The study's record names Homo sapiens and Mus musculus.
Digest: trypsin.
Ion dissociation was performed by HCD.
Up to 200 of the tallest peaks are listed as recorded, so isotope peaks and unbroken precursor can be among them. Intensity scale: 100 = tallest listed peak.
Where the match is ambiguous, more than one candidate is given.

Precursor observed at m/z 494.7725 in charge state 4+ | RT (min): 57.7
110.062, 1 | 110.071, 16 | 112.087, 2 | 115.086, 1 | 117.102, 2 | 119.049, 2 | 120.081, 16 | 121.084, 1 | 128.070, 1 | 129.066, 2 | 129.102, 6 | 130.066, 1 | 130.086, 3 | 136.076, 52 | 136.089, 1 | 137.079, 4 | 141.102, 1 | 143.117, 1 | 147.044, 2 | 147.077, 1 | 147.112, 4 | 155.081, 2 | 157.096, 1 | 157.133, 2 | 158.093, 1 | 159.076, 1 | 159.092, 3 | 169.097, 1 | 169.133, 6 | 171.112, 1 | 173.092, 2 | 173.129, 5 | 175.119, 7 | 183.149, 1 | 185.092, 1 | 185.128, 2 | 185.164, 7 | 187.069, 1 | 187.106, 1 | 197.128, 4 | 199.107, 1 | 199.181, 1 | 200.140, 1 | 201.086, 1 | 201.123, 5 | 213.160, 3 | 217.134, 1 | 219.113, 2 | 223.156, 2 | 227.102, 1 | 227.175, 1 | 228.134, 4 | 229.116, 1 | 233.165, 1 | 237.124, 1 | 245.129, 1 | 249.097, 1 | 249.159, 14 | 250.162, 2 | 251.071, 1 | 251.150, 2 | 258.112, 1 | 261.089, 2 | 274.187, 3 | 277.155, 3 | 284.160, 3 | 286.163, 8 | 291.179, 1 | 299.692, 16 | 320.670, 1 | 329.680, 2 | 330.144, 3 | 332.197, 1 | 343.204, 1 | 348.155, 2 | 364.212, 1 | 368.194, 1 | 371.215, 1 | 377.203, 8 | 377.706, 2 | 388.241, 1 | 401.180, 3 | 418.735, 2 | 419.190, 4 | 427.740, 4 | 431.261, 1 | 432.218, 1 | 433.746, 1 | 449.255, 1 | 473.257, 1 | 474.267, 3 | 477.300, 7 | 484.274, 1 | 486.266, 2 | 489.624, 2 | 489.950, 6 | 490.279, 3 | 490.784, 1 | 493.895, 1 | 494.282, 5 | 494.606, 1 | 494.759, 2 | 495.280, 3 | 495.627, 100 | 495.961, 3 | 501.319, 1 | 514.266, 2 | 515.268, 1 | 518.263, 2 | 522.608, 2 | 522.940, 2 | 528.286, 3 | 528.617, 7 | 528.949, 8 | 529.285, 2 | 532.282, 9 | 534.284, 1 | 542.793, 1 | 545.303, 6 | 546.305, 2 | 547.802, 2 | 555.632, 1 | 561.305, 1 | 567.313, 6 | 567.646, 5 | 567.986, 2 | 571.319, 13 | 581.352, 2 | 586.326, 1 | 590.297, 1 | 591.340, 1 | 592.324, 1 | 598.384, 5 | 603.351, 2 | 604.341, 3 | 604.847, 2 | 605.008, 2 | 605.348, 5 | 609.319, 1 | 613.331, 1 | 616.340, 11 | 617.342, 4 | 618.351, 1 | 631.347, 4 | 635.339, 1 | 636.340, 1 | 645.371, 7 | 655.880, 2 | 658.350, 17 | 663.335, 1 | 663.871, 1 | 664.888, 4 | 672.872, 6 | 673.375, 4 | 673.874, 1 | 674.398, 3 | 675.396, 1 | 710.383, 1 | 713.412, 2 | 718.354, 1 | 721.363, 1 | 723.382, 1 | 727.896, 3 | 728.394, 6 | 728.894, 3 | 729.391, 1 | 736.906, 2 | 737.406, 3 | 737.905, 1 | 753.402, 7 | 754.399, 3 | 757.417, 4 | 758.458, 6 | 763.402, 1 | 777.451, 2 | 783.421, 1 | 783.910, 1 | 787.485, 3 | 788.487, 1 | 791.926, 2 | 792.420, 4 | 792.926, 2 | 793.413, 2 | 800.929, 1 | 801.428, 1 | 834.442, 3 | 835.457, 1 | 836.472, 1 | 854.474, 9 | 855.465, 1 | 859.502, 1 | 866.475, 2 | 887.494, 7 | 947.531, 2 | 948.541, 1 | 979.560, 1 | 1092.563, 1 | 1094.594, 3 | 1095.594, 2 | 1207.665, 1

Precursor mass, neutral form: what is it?
1975.061 Da, i.e. (m/z − 1.00728) × 4.

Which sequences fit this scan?
YLVQQHLDLLHALQER
P(correct): 0.99
Runners-up: none close

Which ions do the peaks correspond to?
y1 = 175.119; y3 = 432.218; y4 = 545.303; y5 = 616.340; y6 = 753.402; y6^2 = 377.203; y7 = 866.475; y7^2 = 433.746; y8 = 979.560; y9 = 1094.594; y9^2 = 547.802; y10 = 1207.665; y10^2 = 604.341; y11^2 = 672.872; y12^2 = 736.906; y13^2 = 800.929; y13^3 = 534.284; y14^3 = 567.313; y15^3 = 605.008; b2 = 277.155; y1-NH3 = 158.093; y6-H2O^2 = 368.194; y11-H2O^2 = 663.871; y12-H2O^2 = 727.896; y12-NH3^2 = 728.394; y13-H2O^2 = 791.926; y13-NH3^2 = 792.420; b4-H2O = 486.266; a2 = 249.159; imm H = 110.071; imm R-NH3 = 112.087; imm Y = 136.076; imm Y M+1 = 137.079; a2 M+1 = 250.162; y6^2 M+1 = 377.706; y4 M+1 = 546.305; y14^3 M+1 = 567.646; y14^3 M+2 = 567.986; y10^2 M+1 = 604.847; y15^3 M+1 = 605.348; y5 M+1 = 617.342; y5 M+2 = 618.351; y11^2 M+1 = 673.375; y11^2 M+2 = 673.874; y12-NH3^2 M+1 = 728.894; y12-NH3^2 M+2 = 729.391; y12^2 M+1 = 737.406; y12^2 M+2 = 737.905; y6 M+1 = 754.399; y13-NH3^2 M+1 = 792.926; y13^2 M+1 = 801.428; y9 M+1 = 1095.594
Further peaks fit a co-eluting peptide: EAFAIVPVSPAEVR (3+), giving b2 = 201.086; y2 = 274.187; b3 = 348.155; b4 = 419.190; y4 = 474.267; y5 = 571.319; b6 = 631.347; y6 = 658.350; y7 = 757.417; y8 = 854.474